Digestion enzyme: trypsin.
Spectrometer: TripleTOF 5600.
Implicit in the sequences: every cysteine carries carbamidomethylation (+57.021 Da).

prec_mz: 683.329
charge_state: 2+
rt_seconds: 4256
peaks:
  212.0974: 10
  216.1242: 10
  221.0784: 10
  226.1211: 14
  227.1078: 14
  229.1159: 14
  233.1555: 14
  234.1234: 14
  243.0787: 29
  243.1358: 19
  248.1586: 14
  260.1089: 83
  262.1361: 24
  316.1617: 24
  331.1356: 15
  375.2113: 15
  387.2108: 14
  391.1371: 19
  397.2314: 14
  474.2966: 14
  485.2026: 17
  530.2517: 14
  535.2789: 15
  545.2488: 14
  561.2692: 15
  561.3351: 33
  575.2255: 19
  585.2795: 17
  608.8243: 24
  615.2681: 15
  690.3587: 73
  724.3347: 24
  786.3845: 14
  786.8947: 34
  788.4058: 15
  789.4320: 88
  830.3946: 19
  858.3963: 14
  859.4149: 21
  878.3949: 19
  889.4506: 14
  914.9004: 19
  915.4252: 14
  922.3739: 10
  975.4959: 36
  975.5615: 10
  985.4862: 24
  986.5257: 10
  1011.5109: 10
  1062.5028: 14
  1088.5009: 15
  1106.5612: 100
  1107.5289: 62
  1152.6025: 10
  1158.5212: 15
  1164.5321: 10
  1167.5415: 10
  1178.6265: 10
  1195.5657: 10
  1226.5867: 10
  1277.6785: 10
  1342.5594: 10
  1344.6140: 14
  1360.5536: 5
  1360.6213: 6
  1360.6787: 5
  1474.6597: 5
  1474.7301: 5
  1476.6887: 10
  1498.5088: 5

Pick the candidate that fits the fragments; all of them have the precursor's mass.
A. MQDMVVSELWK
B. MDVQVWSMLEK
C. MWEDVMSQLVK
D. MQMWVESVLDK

D: MQMWVESVLDK. Ion matches (b and y): 2 for A, 0 for B, 0 for C and 8 for D.

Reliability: firm
Labelled peaks: 262.1361 y(2) | 474.2966 y(4) | 561.3351 y(5) | 690.3587 y(6) | 789.4320 y(7) | 975.4959 y(8) | 1106.5612 y(9) | 260.1089 b(2) | 243.0787 b(2)-NH3